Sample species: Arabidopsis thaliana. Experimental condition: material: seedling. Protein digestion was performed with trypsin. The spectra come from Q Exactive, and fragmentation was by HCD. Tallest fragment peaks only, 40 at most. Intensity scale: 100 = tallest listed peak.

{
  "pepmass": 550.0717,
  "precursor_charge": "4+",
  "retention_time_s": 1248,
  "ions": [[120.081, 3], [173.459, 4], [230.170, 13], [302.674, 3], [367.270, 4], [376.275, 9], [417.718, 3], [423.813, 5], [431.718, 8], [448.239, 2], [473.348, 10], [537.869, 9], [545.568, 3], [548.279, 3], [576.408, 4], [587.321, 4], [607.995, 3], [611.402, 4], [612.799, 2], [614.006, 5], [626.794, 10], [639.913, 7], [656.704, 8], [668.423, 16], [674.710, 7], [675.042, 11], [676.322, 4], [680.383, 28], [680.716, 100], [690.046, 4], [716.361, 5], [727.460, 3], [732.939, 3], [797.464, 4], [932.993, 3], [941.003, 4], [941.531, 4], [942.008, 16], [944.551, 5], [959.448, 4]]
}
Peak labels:
ion	m/z
y1	376.275
y2^2	367.270
y3^2	423.813
y4^2	473.348
y5^2	537.869
y6^2	611.402
y7^2	639.913
y8^2	668.423
y9^2	732.939
y10^2	797.464
b2	448.239
b3^2	302.674
b5^2	431.718
b9^2	626.794
b10^2	676.322
b12^3	607.995
b3-17	587.321
b4-17	716.361
b7-17	959.448
prec-18^4	545.568
imm F	120.081
intact tag	230.170
Shortlist:
#1 (+229.16)-SMREEGGFEVIK(+229.16)K(+229.16), 99%
PTMs: a TMT 6/10/11-plex tag on the N-terminus, a TMT 6/10/11-plex tag on K12 and a TMT 6/10/11-plex tag on K13
Molecular formula: C89[13C]12H168N21[15N]3O27S
Calculated monoisotopic mass: 2196.2545 Da
Mass error: +1.4 ppm
Matched intensity: 39%
Backbone bonds with an ion: 11 of 12
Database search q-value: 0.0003